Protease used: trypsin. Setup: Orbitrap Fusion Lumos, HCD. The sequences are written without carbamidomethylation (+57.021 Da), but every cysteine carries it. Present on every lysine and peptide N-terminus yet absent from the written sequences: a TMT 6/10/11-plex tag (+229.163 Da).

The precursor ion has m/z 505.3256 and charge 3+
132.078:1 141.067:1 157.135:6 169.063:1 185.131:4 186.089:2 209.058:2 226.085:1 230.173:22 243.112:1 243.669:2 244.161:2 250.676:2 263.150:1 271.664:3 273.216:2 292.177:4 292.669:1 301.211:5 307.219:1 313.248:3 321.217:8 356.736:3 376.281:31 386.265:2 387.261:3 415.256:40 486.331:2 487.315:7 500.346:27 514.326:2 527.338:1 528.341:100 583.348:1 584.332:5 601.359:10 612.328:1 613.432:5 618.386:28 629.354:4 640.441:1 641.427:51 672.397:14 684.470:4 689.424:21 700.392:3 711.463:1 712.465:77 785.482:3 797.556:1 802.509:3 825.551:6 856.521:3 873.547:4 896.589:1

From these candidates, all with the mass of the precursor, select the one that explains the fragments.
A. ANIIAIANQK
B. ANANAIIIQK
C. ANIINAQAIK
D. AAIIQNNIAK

Option A, ANIIAIANQK. Matching the b and y ions to the spectrum gives 12 for A, 3 for B, 6 for C and 2 for D.

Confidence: high, 99%
Annotation:
- 528.341: b3
- 712.465: b5
- 641.427: b4
- 415.256: b2
- 376.281: y1
- 618.386: y3
- 500.346: a3
- 230.173: cleaved tag
- 689.424: y4
- 672.397: y4-17
- 601.359: y3-17
- 487.315: y2-17
- 157.135: internal-IA-28
- 825.551: b6
- 301.211: b1
- 613.432: a4
- 684.470: a5
- 185.131: internal-IA
- 873.547: y6
- 802.509: y5
- 856.521: y6-17
- 387.261: a2
- 785.482: y5-17
- 186.089: internal-AN
- 486.331: y2-18
- 244.161: y2-17(2+)
- 273.216: a1
- 896.589: b7
- 243.112: internal-NQ
- 797.556: a6